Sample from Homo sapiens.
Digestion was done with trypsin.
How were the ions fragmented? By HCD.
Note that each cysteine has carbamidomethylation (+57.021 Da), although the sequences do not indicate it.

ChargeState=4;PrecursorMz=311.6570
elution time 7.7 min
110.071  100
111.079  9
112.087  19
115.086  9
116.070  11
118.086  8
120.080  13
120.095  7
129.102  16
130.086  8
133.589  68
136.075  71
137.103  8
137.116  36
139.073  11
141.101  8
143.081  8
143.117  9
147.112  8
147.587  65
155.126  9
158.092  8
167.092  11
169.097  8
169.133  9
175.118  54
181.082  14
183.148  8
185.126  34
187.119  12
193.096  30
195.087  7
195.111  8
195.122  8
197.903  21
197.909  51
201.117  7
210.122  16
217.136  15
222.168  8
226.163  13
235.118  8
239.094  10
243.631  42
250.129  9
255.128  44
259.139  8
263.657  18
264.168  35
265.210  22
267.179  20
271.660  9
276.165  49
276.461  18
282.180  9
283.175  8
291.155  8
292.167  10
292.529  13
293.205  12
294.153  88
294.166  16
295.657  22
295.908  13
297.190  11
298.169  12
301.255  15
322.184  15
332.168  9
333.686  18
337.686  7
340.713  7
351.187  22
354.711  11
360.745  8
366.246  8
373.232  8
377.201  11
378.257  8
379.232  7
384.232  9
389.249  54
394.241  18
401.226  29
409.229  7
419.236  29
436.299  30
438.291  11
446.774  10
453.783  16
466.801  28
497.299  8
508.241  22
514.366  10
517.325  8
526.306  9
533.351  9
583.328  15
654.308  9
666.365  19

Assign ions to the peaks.
110.07 imm. H | 136.08 imm. Y | 147.59 b2^2 | 389.25 y3 | 175.12 y1 | 276.17 y2 | 295.66 precursor-64^4 | 351.19 b3 | 112.09 imm. R-17 | 666.37 y6-64 | 263.66 y4^2 | 294.17 b2 | 583.33 y5 | 295.91 precursor-64^4+i | 167.09 b3-18^2 | 139.07 b2-17^2 | 292.17 y5^2 | 654.31 b6-64 | 526.31 y4 | 195.11 y5^3 | 259.14 y2-17 | 158.09 y1-17

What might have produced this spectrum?
RHGYM[+15.9949]GHLTR, probability 0.99